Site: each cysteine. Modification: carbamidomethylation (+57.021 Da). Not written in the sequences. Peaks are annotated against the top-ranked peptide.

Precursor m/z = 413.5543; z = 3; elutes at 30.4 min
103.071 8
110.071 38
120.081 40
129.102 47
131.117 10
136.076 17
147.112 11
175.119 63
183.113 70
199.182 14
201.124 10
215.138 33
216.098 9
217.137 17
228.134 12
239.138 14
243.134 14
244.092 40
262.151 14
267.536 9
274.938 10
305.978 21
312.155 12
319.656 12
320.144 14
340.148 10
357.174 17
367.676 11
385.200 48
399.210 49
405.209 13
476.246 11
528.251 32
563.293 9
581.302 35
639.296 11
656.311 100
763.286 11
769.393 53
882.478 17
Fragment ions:
* 110.071 = imm H
* 175.119 = y(1)
* 215.138 = internal EL-CO
* 216.098 = internal NE-CO
* 228.134 = b(2)
* 243.134 = internal EL
* 244.092 = internal NE
* 262.151 = y(2)
* 319.656 = y(5)-H2O++
* 320.144 = y(5)-NH3++
* 340.148 = b(3)-NH3
* 357.174 = b(3)
* 385.200 = y(6)++
* 399.210 = y(3)
* 528.251 = y(4)
* 656.311 = y(5)
* 769.393 = y(6)
* 882.478 = y(7)
Likeliest peptide: LNELLQEHSR
Reliability: 0.99
Other contenders: none
Formula: C52H87N17O18 | Bond coverage: 8 of 9 | Organism: Homo sapiens

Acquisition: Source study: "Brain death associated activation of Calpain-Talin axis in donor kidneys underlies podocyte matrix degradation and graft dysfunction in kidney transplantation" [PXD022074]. In terms of species, the sample is from Homo sapiens. Sample conditions: run type: fraction series; material: kidney cortex biopsy, pooled; fraction: gel slice 04. Digestion enzyme: trypsin. These spectra were measured on Q Exactive HF.